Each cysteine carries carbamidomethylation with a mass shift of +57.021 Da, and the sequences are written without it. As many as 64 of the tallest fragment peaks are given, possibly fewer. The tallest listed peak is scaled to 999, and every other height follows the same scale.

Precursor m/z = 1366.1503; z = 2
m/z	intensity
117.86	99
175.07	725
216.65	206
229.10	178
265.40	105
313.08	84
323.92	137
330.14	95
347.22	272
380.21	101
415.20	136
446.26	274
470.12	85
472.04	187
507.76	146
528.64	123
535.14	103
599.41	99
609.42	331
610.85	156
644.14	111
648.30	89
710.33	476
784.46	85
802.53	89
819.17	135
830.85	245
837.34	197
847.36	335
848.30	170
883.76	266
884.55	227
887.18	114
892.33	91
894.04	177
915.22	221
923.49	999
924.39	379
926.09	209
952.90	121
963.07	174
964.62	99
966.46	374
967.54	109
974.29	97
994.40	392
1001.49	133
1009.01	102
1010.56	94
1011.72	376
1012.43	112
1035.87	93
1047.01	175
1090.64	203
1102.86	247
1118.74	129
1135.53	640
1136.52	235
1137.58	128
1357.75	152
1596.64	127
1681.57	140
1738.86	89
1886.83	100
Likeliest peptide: [-17.0265]-QIGLNNSHFGTSNGWPDGGVTYVTAR
Confidence in the match: strong, 90%
Formula: C120H175N35O39
Calculated monoisotopic mass: 2730.2786 Da
Matched intensity: 49%
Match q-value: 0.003
Assignments:
  175.07 y1
  229.10 y2-NH3
  330.14 y3-NH3
  347.22 y3
  446.26 y4
  609.42 y5
  710.33 y6 or b7
  847.36 b8
  848.30 b8 M+1
  923.49 y9
  924.39 y9 M+1
  966.46 a9
  994.40 b9
  1011.72 y19++ or b20++
  1135.53 y11
  1136.52 y11 M+1
  1596.64 b15

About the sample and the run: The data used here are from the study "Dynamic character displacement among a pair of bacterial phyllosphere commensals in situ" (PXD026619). Species in the dataset: Rhizobium sp. Leaf68 and Sphingomonas sp. Leaf257. Digested with trypsin. Setup: Orbitrap Fusion, HCD. Low-resolution MS/MS; allow 0.5 m/z on fragment masses.